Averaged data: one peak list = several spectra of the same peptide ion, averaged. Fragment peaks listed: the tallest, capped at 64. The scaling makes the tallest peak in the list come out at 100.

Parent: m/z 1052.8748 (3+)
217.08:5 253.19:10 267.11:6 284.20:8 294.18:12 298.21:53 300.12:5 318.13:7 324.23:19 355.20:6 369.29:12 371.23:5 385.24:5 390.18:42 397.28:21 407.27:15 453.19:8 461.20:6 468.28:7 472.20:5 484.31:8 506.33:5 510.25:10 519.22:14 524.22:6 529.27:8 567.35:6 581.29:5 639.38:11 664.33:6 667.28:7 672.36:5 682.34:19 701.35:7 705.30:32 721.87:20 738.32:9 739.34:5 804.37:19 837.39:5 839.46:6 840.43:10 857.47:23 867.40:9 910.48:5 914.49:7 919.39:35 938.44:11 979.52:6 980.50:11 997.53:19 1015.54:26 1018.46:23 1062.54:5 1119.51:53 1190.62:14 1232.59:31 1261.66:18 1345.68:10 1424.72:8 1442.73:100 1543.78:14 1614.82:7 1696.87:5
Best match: LAIVSTSNAGTPLTTDATPLLTVDVWEHAY
Confidence: 99%
Not ruled out: none close
Modified residues: none | Formula: C142H222N34O47 | Monoisotopic mass: 3155.6027 Da | Intensity explained: 74% | Protein match: Superoxide dismutase [Fe] (sodB, P0AGD3) | Protein positions: 134-163 | Order not fixed by the main ion series: L1-I3, T6-A9, P12-D16, H28-Y30
Peak labels:
ion	m/z
y3	390.18
y4	519.22
y5	705.30
y6	804.37
y7	919.39
y8	1018.46
y9	1119.51
y10	1232.59
y11	1345.68
y12	1442.73
y12++	721.87
y13	1543.78
y14	1614.82
b3	298.21
b4	397.28
b5	484.31
b9	857.47
b10	914.49
b11	1015.54
y11-H2O++	664.33
y12-H2O	1424.72
y19-H2O++	1062.54
b6-H2O	567.35
b9-H2O	839.46
b11-H2O	997.53
b18-H2O	1696.87
a4	369.29
int TD	217.08
int EH	267.11
int AIV	284.20
int TTD-H2O	300.12
int TTD	318.13
int PLL	324.23
int AIVS	371.23
int WEH	453.19
int WEHA	524.22
int PLLTVD	639.38

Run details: The specimen is from Escherichia coli. Method used for fragmentation: HCD.